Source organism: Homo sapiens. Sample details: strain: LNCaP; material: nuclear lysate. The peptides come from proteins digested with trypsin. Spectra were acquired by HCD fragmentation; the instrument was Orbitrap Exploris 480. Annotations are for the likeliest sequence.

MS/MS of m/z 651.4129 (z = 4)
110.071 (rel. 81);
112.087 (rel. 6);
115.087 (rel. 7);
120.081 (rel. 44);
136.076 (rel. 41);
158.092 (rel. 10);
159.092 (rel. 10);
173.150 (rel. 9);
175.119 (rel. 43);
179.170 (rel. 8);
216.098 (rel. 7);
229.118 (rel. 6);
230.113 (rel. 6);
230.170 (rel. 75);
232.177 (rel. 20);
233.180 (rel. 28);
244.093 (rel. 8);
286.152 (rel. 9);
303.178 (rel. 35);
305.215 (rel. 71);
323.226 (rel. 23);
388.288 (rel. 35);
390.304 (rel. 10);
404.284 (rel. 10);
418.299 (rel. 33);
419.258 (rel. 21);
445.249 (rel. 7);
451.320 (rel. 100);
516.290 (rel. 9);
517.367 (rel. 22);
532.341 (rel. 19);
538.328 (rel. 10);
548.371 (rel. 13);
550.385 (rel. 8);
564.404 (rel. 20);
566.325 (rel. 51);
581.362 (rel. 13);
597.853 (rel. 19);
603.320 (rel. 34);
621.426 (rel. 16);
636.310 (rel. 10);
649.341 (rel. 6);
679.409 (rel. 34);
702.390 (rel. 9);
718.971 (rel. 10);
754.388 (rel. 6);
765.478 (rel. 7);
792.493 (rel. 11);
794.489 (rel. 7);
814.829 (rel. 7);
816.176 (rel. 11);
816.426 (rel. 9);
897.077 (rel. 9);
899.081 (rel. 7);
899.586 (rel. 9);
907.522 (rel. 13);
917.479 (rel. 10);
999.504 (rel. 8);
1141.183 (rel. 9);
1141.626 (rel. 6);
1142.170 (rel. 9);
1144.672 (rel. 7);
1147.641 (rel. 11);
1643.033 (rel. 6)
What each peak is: y1 = 451.32; y2 = 564.40; y3 = 621.43; b6++ = 597.85; whole tag = 305.22
Possible identities:
1) (tmtpro)-GAK(tmtpro)AEEILEK(tmtpro)GLK(tmtpro)	90%
Modifications: a TMTpro tag on the N-terminus, a TMTpro tag on K3, a TMTpro tag on K10 and a TMTpro tag on K13
Calculated mass: 2601.6212 Da
Bonds covered: 4 of 12
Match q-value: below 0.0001
From protein: Large ribosomal subunit protein uL5 (RPL11, P62913)
Taxon: Homo sapiens
Measured neutral mass: 2601.622 Da